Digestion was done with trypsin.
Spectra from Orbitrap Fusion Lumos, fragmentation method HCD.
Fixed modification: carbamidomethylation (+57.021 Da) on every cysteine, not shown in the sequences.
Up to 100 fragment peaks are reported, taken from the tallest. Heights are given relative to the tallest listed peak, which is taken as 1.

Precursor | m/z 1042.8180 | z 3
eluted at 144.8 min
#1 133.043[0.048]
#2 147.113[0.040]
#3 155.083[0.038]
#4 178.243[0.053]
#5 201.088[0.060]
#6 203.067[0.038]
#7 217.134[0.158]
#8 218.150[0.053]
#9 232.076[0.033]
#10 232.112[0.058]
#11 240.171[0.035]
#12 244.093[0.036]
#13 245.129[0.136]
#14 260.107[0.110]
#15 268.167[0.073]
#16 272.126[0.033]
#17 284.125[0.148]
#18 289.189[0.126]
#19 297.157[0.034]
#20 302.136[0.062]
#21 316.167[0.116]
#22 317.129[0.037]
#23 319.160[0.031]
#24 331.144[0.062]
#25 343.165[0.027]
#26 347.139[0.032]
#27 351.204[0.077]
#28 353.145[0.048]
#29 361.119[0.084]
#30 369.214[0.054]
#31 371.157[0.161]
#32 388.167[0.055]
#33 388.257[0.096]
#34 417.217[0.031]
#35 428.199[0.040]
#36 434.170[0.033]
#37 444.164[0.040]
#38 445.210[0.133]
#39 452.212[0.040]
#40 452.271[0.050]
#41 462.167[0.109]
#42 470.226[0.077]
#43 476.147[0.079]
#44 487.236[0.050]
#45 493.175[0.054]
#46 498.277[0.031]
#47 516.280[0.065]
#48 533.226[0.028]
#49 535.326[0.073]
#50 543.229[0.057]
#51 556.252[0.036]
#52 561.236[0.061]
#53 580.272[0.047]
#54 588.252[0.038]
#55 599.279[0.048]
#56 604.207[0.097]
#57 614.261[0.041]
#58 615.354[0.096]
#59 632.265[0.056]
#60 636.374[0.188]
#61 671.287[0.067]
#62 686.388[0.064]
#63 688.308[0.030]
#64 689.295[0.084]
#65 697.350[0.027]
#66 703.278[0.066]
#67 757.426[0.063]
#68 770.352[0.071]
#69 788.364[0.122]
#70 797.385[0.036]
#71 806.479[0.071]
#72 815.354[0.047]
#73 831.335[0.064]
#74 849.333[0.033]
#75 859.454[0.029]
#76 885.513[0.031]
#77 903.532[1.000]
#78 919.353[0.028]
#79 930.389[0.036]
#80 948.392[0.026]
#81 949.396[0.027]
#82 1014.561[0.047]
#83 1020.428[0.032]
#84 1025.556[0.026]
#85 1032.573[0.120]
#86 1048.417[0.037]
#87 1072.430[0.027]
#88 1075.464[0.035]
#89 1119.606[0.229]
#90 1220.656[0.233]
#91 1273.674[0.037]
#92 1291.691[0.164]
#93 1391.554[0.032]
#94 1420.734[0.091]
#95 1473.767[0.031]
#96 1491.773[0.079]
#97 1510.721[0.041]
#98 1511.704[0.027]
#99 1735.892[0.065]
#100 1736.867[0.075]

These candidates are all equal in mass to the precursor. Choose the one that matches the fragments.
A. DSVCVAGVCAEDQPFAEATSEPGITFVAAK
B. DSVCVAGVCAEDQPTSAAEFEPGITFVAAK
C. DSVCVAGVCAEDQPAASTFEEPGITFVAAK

Answer: A, DSVCVAGVCAEDQPFAEATSEPGITFVAAK. Matched b and y ions by option: 25 for A, 21 for B and 21 for C.

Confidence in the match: 99%
Fragment assignments: 133.043: Imm-C(cam), 147.113: y1, 155.083: int(PG), 201.088: int(AE), 203.067: b2, 217.134: int(PF-CO), 218.150: y2, 232.076: int(CA), 232.112: int(VC-CO), 244.093: int(DQ), 245.129: int(PF), 260.107: int(VC), 268.167: y5(2+), 272.126: int(AEA), 284.125: b3-H2O, 289.189: y3, 302.136: b3, 316.167: int(PFA), 317.129: int(GVC), 331.144: int(CVA), 347.139: int(SVC), 361.119: int(CAE), 369.214: int(PGIT), 371.157: int(SEPG), 388.167: int(CVAG), 388.257: y4, 434.170: a4, 445.210: int(PFAE), 452.271: y9(2+), 462.167: b4, 476.147: int(CAED), 516.280: int(PGITF), 535.326: y5, 543.229: b5-H2O, 561.236: b5, 614.261: b6-H2O, 615.354: int(PGITFV), 636.374: y6, 671.287: b7-H2O, 689.295: b7, 770.352: b8-H2O, 788.364: b8, 806.479: y8, 859.454: y17-H2O(2+), 885.513: y9-H2O, 903.532: y9, 930.389: b9-H2O, 948.392: b9, 949.396: b9 M+1, 1014.561: y10-H2O, 1032.573: y10, 1119.606: y11, 1220.656: y12, 1273.674: y13-H2O, 1291.691: y13, 1391.554: b13, 1420.734: y14, 1473.767: y15-H2O, 1491.773: y15, 1735.892: y17